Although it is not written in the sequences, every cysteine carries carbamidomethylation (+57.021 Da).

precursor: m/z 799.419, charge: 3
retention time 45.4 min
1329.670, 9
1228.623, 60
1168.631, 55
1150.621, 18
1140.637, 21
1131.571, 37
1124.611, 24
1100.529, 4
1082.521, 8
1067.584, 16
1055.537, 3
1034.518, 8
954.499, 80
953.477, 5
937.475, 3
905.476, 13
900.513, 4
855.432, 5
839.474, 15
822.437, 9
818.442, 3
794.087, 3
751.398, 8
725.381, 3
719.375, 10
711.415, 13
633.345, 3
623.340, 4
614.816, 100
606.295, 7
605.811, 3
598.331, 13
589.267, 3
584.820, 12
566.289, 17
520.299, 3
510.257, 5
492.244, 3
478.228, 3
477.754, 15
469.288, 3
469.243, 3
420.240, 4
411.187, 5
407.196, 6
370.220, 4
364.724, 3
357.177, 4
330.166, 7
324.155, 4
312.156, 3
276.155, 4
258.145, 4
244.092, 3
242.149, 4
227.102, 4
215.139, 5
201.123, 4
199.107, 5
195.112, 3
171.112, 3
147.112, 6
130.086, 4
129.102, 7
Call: VNRVELQDITPPESVLQAMEK (prob. 0.99)
Formula: C103H174N28O35S
Share of listed intensity explained: 88%
Bond coverage: 18 of 20
Precursor neutral mass: 2395.235 Da
Order not shown by the fragments: V1-R3
Ions assigned: y1-H2O 129.10, y1-NH3 130.09, y1 147.11, int TP-CO 171.11, int PP 195.11, int TP 199.11, int IT 215.14, int PE 227.10, int LQ 242.15, int QD 244.09, y2-H2O 258.15, y2 276.16, int DIT-H2O 312.16, int PPE 324.16, int DIT 330.17, int LQD 357.18, b3 370.22, y3 407.20, int PPES 411.19, b7++ 420.24, b8-NH3++ 469.24, b4 469.29, b8++ 477.75, y4 478.23, int PPESV 510.26, y10++ 566.29, b10++ 584.82, y5-NH3 589.27, b5 598.33, y11-H2O++ 605.81, y5 606.30, y11++ 614.82, int PPESVL 623.34, b11++ 633.35, b6 711.42, y6 719.38, y7 818.44, b7 839.47, y8 905.48, b8-NH3 937.48, b8 954.50, y9 1034.52, b9 1067.58, y10 1131.57, a10 1140.64, b10-H2O 1150.62, b10 1168.63, y11 1228.62, y12 1329.67

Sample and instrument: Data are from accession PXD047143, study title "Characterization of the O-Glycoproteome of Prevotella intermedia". Source species: Prevotella intermedia ATCC 25611 = DSM 20706. The sample: strain: ATCC 25611. Proteins were proteolysed with trypsin. Tandem mass spectra were obtained on Orbitrap Fusion Lumos.